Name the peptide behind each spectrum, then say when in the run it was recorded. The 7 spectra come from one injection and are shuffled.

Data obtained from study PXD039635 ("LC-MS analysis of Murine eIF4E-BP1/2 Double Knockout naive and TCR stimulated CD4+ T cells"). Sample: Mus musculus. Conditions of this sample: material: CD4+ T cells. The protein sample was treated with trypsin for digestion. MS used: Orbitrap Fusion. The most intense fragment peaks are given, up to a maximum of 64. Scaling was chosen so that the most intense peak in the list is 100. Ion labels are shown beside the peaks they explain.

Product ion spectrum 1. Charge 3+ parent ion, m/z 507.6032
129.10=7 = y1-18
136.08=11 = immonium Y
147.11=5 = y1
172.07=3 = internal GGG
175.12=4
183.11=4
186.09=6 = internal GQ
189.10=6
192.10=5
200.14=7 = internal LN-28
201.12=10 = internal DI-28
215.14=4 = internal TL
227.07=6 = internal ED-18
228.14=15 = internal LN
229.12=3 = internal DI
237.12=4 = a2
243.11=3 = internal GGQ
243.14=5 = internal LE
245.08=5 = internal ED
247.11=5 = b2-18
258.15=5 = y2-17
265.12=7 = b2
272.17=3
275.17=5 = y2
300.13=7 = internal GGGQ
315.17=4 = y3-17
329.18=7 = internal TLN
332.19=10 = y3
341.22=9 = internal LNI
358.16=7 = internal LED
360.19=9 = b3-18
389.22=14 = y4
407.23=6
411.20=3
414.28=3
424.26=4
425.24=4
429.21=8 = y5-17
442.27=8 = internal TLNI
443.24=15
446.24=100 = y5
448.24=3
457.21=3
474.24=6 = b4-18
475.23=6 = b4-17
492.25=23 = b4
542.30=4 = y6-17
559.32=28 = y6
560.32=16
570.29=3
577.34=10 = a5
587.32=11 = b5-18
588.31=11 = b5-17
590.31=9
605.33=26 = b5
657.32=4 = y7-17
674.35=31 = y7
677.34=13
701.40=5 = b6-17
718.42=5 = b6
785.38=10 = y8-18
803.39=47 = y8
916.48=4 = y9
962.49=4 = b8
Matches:
* YTLNILEDIGGGQK [almost certain]
Recorded at 82.2 min

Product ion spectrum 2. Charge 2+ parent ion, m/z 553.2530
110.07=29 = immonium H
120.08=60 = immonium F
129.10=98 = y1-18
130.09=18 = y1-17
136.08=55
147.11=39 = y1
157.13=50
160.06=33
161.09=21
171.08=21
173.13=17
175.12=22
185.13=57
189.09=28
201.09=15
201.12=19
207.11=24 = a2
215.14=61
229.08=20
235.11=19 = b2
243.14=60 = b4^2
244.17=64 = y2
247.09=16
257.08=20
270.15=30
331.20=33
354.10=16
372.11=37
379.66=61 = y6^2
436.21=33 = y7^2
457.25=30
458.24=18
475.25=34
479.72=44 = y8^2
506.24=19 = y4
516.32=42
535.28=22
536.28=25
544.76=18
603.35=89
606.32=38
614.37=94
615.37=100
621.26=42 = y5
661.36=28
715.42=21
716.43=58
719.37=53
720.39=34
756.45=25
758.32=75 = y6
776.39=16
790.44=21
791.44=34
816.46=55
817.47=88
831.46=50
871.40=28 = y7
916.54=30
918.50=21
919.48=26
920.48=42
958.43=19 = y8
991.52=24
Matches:
* FSLHDC(cm)TPK [almost certain]
Recorded at 35.5 min

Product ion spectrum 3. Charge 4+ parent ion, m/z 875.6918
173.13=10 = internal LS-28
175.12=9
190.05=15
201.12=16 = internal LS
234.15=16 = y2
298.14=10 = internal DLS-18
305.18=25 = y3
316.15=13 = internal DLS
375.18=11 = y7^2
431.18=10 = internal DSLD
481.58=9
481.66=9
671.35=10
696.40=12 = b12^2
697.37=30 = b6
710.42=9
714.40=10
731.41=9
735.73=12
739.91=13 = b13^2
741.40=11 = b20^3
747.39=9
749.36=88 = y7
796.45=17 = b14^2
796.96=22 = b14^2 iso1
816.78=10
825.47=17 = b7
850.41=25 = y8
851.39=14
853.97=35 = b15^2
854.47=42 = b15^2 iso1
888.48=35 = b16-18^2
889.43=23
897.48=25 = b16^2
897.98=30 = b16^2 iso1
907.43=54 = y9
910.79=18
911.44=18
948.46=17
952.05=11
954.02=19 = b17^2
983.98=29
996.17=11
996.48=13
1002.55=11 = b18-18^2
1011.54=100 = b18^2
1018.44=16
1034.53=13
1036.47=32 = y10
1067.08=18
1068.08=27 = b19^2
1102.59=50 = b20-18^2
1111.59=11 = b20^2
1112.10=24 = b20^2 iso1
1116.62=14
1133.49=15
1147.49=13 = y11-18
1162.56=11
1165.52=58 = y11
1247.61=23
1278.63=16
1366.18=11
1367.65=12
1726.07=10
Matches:
* SREPQVKPQLDLSIDSLDLSLEEGTPC(cm)SVASK [almost certain]
Recorded at 79.8 min

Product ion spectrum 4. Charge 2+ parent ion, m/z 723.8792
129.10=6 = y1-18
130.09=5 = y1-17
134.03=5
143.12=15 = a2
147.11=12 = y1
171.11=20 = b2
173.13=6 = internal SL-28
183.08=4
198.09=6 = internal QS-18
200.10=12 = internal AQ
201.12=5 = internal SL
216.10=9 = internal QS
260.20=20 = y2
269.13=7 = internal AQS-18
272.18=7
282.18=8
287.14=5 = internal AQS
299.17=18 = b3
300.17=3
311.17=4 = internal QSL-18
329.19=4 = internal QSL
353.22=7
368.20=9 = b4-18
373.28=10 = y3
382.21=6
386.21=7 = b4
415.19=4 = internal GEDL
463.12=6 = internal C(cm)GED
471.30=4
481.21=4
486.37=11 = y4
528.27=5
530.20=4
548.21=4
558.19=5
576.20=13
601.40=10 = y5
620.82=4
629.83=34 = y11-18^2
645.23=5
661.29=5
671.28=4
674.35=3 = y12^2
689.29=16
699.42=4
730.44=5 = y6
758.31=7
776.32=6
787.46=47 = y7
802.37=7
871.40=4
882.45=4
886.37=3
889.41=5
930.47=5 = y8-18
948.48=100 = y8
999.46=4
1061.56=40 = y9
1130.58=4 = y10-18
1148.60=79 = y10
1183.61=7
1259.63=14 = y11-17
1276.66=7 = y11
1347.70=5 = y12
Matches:
* VAQSLC(cm)GEDLIIK [almost certain]
Recorded at 65.8 min

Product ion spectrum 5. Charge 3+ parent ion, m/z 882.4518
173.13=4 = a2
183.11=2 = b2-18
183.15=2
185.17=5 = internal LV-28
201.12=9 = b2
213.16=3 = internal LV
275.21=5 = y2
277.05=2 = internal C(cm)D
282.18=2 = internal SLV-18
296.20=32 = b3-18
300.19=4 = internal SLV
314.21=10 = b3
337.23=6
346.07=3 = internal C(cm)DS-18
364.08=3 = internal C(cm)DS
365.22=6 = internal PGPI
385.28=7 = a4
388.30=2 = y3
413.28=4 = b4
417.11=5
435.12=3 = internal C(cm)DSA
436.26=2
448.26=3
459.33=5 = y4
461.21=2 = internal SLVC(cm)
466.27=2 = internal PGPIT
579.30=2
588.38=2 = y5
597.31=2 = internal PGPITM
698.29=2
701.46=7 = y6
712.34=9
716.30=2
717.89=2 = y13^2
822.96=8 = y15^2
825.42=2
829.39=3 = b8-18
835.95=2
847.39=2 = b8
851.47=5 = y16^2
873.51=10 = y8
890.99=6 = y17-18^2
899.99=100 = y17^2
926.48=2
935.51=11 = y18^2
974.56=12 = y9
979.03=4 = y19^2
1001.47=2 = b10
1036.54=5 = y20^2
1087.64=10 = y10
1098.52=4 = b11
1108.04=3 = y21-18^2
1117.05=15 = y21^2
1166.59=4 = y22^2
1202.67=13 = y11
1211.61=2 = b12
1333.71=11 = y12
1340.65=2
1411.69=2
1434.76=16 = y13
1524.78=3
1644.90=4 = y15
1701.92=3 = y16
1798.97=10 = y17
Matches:
* LSLVC(cm)DSAPGPITMDLTGDLEALKK [almost certain]
Recorded at 93.1 min

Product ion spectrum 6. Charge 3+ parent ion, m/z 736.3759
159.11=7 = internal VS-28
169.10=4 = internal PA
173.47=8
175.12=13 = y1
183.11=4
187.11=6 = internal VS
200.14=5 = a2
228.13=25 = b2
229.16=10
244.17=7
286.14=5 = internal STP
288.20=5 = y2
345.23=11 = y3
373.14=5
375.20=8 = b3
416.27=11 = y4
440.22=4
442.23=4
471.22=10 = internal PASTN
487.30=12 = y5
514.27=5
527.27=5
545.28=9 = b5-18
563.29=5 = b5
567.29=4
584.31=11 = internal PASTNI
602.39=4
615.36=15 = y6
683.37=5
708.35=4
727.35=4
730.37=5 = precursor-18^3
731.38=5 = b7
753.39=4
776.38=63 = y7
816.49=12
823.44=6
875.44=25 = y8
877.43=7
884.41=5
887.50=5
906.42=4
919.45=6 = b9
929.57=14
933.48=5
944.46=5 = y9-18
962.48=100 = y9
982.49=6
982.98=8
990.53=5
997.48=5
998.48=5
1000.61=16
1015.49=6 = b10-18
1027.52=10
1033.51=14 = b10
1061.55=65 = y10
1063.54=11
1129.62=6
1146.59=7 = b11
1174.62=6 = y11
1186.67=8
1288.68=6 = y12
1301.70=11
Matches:
* LNFSTPASTNIVSVC(cm)QAAGLR [almost certain]
Recorded at 81.7 min

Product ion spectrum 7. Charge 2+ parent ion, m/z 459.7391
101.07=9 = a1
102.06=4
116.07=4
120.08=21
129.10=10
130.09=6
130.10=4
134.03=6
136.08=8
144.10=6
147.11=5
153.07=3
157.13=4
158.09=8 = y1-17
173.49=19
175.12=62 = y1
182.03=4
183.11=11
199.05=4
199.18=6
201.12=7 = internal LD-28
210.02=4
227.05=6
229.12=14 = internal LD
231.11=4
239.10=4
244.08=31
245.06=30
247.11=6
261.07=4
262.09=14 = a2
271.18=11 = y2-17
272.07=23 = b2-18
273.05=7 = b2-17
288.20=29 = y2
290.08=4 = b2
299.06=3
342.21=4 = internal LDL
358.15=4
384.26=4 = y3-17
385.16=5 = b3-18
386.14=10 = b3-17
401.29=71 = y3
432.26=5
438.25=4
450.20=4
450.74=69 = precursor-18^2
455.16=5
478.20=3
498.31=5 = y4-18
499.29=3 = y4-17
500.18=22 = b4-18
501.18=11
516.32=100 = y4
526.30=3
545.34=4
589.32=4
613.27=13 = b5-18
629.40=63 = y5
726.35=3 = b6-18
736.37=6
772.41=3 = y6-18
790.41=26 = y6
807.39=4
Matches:
* QC(cm)LDLLR [almost certain]
Recorded at 59.7 min